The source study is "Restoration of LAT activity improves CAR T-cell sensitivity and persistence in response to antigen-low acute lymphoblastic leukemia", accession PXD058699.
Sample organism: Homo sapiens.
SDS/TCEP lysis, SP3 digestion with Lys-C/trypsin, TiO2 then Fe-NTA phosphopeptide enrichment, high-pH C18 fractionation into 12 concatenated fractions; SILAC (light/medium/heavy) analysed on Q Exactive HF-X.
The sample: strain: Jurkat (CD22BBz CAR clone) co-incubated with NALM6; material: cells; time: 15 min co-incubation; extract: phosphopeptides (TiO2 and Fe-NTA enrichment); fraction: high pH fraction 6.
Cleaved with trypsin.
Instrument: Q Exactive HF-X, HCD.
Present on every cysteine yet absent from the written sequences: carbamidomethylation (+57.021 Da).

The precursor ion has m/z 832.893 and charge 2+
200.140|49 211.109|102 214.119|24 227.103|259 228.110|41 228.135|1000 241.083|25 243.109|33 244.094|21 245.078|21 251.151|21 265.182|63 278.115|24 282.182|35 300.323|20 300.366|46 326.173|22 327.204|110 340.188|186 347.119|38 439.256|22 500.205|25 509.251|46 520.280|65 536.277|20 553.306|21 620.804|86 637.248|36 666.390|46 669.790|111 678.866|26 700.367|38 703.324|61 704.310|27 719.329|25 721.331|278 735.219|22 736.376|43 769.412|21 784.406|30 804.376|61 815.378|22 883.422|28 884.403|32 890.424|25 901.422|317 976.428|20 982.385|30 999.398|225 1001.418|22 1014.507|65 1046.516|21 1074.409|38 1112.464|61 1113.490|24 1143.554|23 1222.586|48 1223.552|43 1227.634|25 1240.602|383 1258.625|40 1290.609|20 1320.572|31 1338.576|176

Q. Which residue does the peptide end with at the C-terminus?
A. Lysine [K].

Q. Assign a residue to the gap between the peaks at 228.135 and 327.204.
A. The peaks are 99.069 apart, matching valine (V) with residue mass 99.068.

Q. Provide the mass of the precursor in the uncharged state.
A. The value is 1663.771 Da, the product of (m/z − 1.00728) and 2.

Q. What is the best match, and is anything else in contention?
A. INVPELPT[Phospho]PDEDNK[Label:2H(4)] [0.99]

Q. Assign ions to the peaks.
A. y2 265.18 | y4 509.25 | y6 721.33 | y8 999.40 | y8 2+ 500.21 | y9 1112.46 | y11 1338.58 | y11 2+ 669.79 | y12 2+ 719.33 | b2 228.14 | b3 327.20 | b5 553.31 | b6 666.39 | y6-H2O 703.32 | y6-NH3 704.31 | y7-H3PO4 804.38 | y8-H3PO4 901.42 | y8-NH3 982.39 | y9-H3PO4 1014.51 | y10-H3PO4 1143.55 | y11-H3PO4 1240.60 | y11-H2O 1320.57 | y11-H3PO4 2+ 620.80 | b2-NH3 211.11 | b5-NH3 536.28 | a2 200.14 | int. NV 214.12 | int. PE 227.10 | int. DE 245.08 | int. VPE 326.17 | int. PEL 340.19 | int. VPEL 439.26 | int. PT[Phospho]PDED 735.22

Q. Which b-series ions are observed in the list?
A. b2, b3, b5 and b6.